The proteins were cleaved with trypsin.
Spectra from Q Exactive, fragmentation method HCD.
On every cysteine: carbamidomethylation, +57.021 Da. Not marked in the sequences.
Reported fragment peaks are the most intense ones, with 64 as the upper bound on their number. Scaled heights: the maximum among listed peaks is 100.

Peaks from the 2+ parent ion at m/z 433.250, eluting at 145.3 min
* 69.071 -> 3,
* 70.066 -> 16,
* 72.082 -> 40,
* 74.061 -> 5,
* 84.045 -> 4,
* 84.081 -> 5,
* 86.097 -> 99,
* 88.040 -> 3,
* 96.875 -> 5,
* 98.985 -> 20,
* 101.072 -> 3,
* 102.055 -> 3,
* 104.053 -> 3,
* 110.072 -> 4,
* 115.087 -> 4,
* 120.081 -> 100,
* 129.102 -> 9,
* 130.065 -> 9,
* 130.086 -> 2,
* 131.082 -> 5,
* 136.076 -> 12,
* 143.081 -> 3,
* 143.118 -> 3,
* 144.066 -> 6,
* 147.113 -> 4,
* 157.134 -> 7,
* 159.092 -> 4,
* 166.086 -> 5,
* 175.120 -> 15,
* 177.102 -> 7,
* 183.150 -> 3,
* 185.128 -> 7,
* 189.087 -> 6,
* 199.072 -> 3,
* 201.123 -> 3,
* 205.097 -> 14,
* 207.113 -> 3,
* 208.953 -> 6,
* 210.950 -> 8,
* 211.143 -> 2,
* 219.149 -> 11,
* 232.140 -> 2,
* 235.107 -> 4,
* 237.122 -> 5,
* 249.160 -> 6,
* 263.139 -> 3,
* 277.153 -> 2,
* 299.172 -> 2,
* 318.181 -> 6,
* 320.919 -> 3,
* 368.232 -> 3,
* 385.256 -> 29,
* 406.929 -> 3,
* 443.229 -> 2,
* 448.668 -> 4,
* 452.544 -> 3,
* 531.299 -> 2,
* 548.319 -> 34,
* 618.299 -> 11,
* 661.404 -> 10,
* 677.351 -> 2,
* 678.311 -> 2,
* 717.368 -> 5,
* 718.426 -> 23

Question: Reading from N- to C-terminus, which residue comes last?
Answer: R = arginine.

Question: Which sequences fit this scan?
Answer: FGIYPLR, probability 98%

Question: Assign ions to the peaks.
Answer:
immonium P: 70.066
immonium L/I: 86.097
immonium F: 120.081
immonium Y: 136.076
y1: 175.120
a2: 177.102
internal PL-CO: 183.150
b2: 205.097
internal PL: 211.143
internal IY-CO: 249.160
internal IY: 277.153
b3: 318.181
y3-NH3: 368.232
y3: 385.256
y4-NH3: 531.299
y4: 548.319
y5: 661.404
y6: 718.426

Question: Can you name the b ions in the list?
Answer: b2 and b3.

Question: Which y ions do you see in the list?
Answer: y1, y3, y4, y5 and y6.

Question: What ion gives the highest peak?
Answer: The peak at m/z 120.081 is immonium F: the immonium ion of phenylalanine.